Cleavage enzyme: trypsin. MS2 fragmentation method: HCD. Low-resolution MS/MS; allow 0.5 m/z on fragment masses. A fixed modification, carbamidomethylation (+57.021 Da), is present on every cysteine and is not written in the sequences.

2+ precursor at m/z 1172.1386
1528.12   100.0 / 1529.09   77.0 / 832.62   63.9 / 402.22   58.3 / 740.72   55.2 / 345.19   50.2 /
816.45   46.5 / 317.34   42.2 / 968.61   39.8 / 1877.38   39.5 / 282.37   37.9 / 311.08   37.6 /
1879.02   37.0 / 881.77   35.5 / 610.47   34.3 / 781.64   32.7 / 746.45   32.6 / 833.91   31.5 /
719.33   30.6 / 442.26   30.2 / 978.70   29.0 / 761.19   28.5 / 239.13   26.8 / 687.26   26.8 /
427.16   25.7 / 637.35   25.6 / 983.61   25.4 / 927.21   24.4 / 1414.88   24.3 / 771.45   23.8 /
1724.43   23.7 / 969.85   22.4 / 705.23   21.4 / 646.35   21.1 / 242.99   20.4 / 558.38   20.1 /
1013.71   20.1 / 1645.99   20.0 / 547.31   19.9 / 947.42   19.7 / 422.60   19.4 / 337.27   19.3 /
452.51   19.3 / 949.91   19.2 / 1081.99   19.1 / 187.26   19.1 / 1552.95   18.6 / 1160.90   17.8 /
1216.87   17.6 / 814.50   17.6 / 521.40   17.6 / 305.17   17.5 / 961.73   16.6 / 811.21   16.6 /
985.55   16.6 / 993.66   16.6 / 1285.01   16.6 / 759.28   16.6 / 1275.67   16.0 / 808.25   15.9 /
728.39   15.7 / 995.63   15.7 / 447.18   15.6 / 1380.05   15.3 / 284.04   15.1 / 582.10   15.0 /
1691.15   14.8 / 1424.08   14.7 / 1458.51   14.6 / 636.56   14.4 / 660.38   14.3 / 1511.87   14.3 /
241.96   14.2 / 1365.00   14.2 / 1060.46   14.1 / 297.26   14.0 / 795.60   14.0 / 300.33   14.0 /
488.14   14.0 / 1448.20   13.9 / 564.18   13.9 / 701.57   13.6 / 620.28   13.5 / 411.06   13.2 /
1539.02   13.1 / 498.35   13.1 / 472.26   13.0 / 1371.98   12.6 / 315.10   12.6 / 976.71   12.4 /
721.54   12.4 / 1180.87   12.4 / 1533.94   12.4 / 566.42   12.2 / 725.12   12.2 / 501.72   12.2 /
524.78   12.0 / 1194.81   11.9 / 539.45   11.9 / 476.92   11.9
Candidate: ANPAIADYPFTTLSPILGVVQR [0.99]
Mods: none; Elemental formula: C108H171N27O31; Calculated monoisotopic mass: 2342.2634 Da; Precursor mass error: -0.3 ppm; Bond coverage: 10 of 21; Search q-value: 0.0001; Protein match: GTPase Obg (obg, Q9RY66); Protein positions: 182-203; Taxon: Deinococcus radiodurans; Order not shown by the fragments: A1-A4, A6-D7, P9-F10, P15-L17, G18-V19, V20-R22
Annotated peaks: 402.22 (y3); 558.38 (y5); 881.77 (y8); 968.61 (y9); 1081.99 (y10); 1528.12 (y14); 1691.15 (y15); 1877.38 (y17); 995.63 (y18++); 816.45 (b8); 1060.46 (b10); 337.27 (b4-NH3); 521.40 (b6-NH3); 636.56 (b7-NH3); 1529.09 (y14 M+1)